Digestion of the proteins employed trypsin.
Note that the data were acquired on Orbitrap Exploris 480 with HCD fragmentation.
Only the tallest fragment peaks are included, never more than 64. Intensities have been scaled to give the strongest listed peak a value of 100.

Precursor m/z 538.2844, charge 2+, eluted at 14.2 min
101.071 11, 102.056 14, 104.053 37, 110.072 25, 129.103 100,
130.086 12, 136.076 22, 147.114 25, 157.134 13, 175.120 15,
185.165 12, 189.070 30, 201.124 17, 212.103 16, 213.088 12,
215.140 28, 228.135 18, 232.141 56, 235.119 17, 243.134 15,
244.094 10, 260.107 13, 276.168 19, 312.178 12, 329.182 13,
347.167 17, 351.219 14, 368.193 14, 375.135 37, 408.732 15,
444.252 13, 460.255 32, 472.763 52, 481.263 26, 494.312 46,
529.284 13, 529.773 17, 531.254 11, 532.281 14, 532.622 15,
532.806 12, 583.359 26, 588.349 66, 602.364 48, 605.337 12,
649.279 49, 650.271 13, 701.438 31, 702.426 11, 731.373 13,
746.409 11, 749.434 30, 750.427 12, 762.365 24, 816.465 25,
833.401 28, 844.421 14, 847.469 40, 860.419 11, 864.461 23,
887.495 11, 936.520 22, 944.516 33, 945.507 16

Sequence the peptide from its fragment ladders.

The 2+ precursor at m/z 538.2844 corresponds to a neutral mass of 1074.554 Da.

y ladder from the C-terminus, baseline water + proton = 19.018:
y1 175.120: +156.102 = R
y2 232.141: +57.021 = G
y3 347.167: +115.026 = D
y4 460.255: +113.088 = L/I
y5 588.349: +128.094 = K
y6 701.438: +113.089 = L/I
y7 816.465: +115.027 = D
y8 887.495: +71.030 = A
y9 944.516: +57.021 = G
Gap between the last y ion and the whole peptide (MH+): 131.05 = M

b ladder, starting at 1.007 for a proton, read from the N-terminus:
b2 189.070: +188.063 = a gap, perhaps G + M, or S + T
b3 260.107: +71.037 = A
b4 375.135: +115.028 = D
b? 844.421: +469.286 = an unresolved gap
MH+ - H2O - last b ion: 213.13 = a gap, perhaps G + R, or N + V

The match is the peptide MGADIKIDGR. Its calculated mass is 1074.549 Da. The masses do not tell L from I, so that choice is not read from the ladders.

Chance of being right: 0.99
Assignments: 588.349 y5, 232.141 y2, 472.763 y9^2, 375.135 b4, 104.053 imm. M, 944.516 y9, 460.255 y4, 701.438 y6, 189.070 b2, 816.465 y7, 529.773 p-NH3^2, 347.167 y3, 175.120 y1, 408.732 y7^2, 351.219 y6^2, 844.421 b8, 260.107 b3, 529.284 p-H2O^2, 444.252 y8^2, 887.495 y8, 244.094 internal GAD